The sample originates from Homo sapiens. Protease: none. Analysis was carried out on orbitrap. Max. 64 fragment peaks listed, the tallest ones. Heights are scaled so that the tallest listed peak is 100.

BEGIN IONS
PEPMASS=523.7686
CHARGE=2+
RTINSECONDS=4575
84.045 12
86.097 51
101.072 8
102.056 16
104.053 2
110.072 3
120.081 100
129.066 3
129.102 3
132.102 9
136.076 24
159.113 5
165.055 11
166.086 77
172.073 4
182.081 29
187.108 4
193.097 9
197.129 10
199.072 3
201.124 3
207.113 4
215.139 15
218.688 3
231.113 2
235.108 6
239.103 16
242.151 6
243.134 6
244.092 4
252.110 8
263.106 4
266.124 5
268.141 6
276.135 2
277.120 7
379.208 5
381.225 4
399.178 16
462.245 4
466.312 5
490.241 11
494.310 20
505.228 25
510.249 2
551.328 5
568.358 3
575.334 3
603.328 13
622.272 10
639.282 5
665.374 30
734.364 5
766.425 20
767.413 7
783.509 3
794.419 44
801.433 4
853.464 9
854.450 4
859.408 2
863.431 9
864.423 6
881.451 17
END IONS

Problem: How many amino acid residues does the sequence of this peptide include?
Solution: Peptide length = 9 residues.

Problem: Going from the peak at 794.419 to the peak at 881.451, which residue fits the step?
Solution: Difference 87.032, in line with serine (S) (residue mass 87.032).

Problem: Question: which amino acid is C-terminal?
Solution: Phenylalanine, i.e. F.

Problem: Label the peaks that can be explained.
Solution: 166.086 = y_1 +F, 268.141 = b_2 +[Gln->pyro-Glu]-QR, 381.225 = b_3 +L, 494.310 = b_4 +I, 551.328 = b_5 +G, 665.374 = b_6 +N, 794.419 = b_7 +E, 881.451 = b_8 +S, 235.108 = y_2-H2O, 863.431 = b_8-H2O, 864.423 = b_8-NH3, 84.045 = a_1, 466.312 = a_4, 766.425 = a_7, 172.073 = internal GN, 244.092 = internal NE, 86.097 = imm. L/I, 101.072 = imm. Q, 102.056 = imm. E, 120.081 = imm. F

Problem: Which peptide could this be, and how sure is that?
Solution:
  [Gln->pyro-Glu]-QRLIGNESF (0.99)

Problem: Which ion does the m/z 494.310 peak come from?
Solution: Peak at m/z 494.310, assigned b_4: the first 4 residues (QRLI), charge 1+.

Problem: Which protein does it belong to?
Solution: L-dopachrome tautomerase (DCT, P40126), residues 232 to 240.

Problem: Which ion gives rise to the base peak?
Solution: m/z 120.081 is assigned as imm. F, that is, the immonium ion of phenylalanine.

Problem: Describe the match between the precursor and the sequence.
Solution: m/z calculated: 523.7669. Resulting error: +3.2 ppm.